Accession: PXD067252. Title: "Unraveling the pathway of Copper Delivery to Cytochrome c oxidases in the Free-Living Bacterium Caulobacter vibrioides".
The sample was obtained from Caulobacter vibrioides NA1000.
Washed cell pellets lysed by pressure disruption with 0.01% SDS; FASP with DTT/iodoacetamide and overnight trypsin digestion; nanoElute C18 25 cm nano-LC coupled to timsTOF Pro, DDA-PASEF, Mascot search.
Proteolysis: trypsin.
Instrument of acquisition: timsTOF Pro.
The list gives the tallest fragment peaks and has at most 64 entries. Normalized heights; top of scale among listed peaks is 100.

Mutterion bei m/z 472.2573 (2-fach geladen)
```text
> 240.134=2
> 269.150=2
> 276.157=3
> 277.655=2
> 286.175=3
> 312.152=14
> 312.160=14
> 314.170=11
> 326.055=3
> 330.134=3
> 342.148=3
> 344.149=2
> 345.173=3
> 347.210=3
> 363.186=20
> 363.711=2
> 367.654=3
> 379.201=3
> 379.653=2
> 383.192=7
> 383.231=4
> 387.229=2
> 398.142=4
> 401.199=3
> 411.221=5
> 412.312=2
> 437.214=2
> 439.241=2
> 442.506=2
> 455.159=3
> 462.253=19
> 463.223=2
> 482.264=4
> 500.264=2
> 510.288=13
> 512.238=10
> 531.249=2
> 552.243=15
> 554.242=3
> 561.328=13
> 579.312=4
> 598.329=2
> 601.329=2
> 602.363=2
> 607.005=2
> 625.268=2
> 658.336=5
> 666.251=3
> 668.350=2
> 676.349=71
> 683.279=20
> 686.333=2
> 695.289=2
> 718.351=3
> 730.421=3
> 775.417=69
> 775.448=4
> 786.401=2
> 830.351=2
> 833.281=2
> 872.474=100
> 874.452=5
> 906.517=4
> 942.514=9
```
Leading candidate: APVDVVSEK
How sure: confident, 99%
Chemical formula: C41H70N10O15
Mass error: -2.3 ppm
Intensity explained: 67%
Bonds covered: 7 of 8
Taxon: Caulobacter vibrioides
Specificity: one end was not made by the enzyme
Order taken from the database: E8-K9
Identified fragments:
```text
> 240.134=2 [?]
> 269.150=2 [?]
> 276.157=3 [y2]
> 277.655=2 [?]
> 286.175=3 [internal VVS]
> 312.152=14 [internal PVD]
> 312.160=14 [?]
> 314.170=11 [internal VDV]
> 326.055=3 [?]
> 330.134=3 [?]
> 342.148=3 [?]
> 344.149=2 [?]
> 345.173=3 [y3-H2O]
> 347.210=3 [?]
> 363.186=20 [y3]
> 363.711=2 [?]
> 367.654=3 [?]
> 379.201=3 [?]
> 379.653=2 [?]
> 383.192=7 [b4]
> 383.231=4 [?]
> 387.229=2 [?]
> 398.142=4 [?]
> 401.199=3 [internal DVVS]
> 411.221=5 [internal PVDV]
> 412.312=2 [?]
> 437.214=2 [?]
> 439.241=2 [?]
> 442.506=2 [?]
> 455.159=3 [?]
> 462.253=19 [y4]
> 463.223=2 [?]
> 482.264=4 [b5]
> 500.264=2 [?]
> 510.288=13 [internal PVDVV]
> 512.238=10 [?]
> 531.249=2 [?]
> 552.243=15 [?]
> 554.242=3 [?]
> 561.328=13 [y5]
> 579.312=4 [?]
> 598.329=2 [?]
> 601.329=2 [?]
> 602.363=2 [?]
> 607.005=2 [?]
> 625.268=2 [?]
> 658.336=5 [y6-H2O]
> 666.251=3 [?]
> 668.350=2 [b7]
> 676.349=71 [y6]
> 683.279=20 [?]
> 686.333=2 [?]
> 695.289=2 [?]
> 718.351=3 [?]
> 730.421=3 [?]
> 775.417=69 [y7]
> 775.448=4 [?]
> 786.401=2 [?]
> 830.351=2 [?]
> 833.281=2 [?]
> 872.474=100 [y8]
> 874.452=5 [?]
> 906.517=4 [?]
> 942.514=9 [?]
```